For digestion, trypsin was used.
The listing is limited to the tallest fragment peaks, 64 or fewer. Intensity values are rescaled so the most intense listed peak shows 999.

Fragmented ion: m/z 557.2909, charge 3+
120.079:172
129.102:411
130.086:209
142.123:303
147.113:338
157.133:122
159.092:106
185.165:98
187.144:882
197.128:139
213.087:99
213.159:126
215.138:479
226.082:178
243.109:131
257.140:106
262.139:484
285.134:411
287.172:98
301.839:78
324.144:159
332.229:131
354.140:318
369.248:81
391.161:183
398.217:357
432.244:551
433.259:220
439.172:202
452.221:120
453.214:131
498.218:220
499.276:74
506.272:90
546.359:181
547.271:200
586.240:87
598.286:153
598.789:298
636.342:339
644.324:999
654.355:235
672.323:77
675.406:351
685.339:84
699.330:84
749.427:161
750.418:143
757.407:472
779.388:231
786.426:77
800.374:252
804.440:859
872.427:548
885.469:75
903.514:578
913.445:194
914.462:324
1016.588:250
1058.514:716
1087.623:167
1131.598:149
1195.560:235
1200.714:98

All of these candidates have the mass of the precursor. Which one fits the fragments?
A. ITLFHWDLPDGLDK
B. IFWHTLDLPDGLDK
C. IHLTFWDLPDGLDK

A

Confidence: high
Ions assigned:
y(6) 644.324
a(2) 187.144
y(9) 1058.514
y(4) 432.244
y(8) 872.427
y(2) 262.139
b(2) 215.138
y(7) 757.407
y(1)-H2O 129.102
FH internal 285.134
LFH internal 398.217
y(1) 147.113
y(10) 1195.560
PDGLD internal 498.218
y(1)-NH3 130.086
HWD internal 439.172
y(5) 547.271
b(7) 913.445
Imm-F 120.079
HW internal 324.144
y(10)++ 598.286
b(2)-H2O 197.128
FH-CO internal 257.140
Imm-W 159.092
PD internal 213.087
FHWD internal 586.240